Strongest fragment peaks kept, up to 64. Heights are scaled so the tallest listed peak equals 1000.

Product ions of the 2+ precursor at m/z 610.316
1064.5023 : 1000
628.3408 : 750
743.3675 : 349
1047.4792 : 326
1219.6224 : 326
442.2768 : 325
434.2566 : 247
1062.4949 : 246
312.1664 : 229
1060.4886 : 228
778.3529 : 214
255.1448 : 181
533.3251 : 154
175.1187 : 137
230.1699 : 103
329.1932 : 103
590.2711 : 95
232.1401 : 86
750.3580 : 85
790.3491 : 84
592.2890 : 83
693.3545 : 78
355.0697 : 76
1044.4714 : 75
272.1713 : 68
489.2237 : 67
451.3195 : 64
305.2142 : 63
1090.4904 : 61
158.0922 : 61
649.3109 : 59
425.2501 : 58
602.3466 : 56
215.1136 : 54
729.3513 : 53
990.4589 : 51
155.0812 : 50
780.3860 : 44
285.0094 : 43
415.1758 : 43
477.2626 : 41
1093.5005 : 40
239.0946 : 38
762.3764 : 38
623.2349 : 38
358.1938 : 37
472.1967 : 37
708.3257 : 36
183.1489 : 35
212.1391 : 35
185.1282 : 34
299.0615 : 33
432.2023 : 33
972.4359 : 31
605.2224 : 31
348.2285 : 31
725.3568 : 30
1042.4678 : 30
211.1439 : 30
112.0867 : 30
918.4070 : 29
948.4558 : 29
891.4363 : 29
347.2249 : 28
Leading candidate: [TMTpro]-GDDGEIGPR
P(correct): 0.99
Could also be: -
Modifications: a TMTpro tag on the N-terminus
Molecular formula: C44[13C]7H83N13[15N]2O19
Calculated mass: 1218.6165 Da
Bonds covered: 7 of 8
Taxon: Mus musculus
Neutral mass: 1218.617 Da
Peak identities:
112.0867,immonium R-NH3
158.0922,y(1)-NH3
175.1187,y(1)
255.1448,y(2)-NH3
272.1713,y(2)
305.2142,intact tag
312.1664,y(3)-NH3
329.1932,y(3)
425.2501,y(4)-NH3
442.2768,y(4)
477.2626,b(2)
592.2890,b(3)
628.3408,y(6)
649.3109,b(4)
725.3568,y(7)-H2O
743.3675,y(7)
750.3580,a(5)
778.3529,b(5)
891.4363,b(6)
948.4558,b(7)
1219.6224,prec
Likely also present: [TMTpro]-EVC[Carbamidomethyl]SEQAETGPC[Carbamidomethyl]R (3+, m/z 609.62): y(3) 432.2023, y(4) 489.2237, b(2) 533.3251, y(5) 590.2711, b(3) 693.3545, b(4) 780.3860, y(7) 790.3491, y(8) 918.4070

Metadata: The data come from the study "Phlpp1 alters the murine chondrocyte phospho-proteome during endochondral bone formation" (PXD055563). This one is from Mus musculus. Recorded for this sample: material: chondrocytes; extract: total protein (unenriched); fraction: 06. Digest: trypsin. These spectra were measured on Orbitrap Fusion Lumos.